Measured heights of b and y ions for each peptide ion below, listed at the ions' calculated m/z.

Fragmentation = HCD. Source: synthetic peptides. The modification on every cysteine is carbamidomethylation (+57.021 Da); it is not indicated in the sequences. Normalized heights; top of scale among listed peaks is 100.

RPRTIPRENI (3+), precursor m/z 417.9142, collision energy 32
132.102	12.0 "y1"
205.635	24.0 "b3^2"
254.161	20.0 "b2"
256.159	15.0 "b4^2"
312.701	26.0 "b5^2"
361.227	7.0 "b6^2"
499.791	5.0 "y8^2"
503.799	11.0 "b8^2"
531.289	25.0 "y4"
548.317	70.0 "y9^2"
628.341	100.0 "y5"
741.425	14.0 "y6"
842.473	17.0 "y7"

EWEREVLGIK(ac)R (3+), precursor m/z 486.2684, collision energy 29
175.119	6.0 "y1"
229.658	2.0 "y3^2"
258.169	3.0 "y4^2"
314.711	7.0 "y5^2"
345.224	15.0 "y2"
415.196	2.0 "b6^2"
458.309	11.0 "y3"
506.817	5.0 "y8^2"
515.330	100.0 "y4"
571.338	18.0 "y9^2"
628.414	39.0 "y5"
664.378	7.0 "y10^2"
730.315	7.0 "b5"
829.384	10.0 "b6"
942.468	1.0 "b7"
999.489	1.0 "b8"

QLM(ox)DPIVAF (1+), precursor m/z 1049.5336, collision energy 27
242.150	12.0 "b2"
336.192	9.0 "y3"
389.185	28.0 "b3"
504.212	43.0 "b4"
546.329	55.0 "y5"
601.265	17.0 "b5"
661.356	10.0 "y6"
714.349	64.0 "b6"
813.417	100.0 "b7"
884.455	78.0 "b8"

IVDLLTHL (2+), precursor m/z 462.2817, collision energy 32
132.102	6.0 "y1"
213.160	27.0 "b2"
269.161	100.0 "y2"
328.187	18.0 "b3"
370.208	53.0 "y3"
483.293	17.0 "y4"
596.377	17.0 "y5"
711.404	67.0 "y6"
792.461	4.0 "b7"
810.472	27.0 "y7"

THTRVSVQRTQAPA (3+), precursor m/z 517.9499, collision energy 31
187.108	65.0 "y2"
239.114	13.0 "b2"
258.145	4.0 "y3"
341.685	4.0 "b6^2"
391.219	2.0 "b7^2"
455.249	1.0 "b8^2"
533.299	2.0 "b9^2"
583.823	3.0 "b10^2"
606.844	2.0 "y11^2"
643.352	2.0 "y6"
647.852	27.0 "b11^2"
657.368	47.0 "y12^2"
682.363	1.0 "b6"
683.371	100.0 "b12^2"
725.897	3.0 "y13^2"
771.411	4.0 "y7"
870.479	1.0 "y8"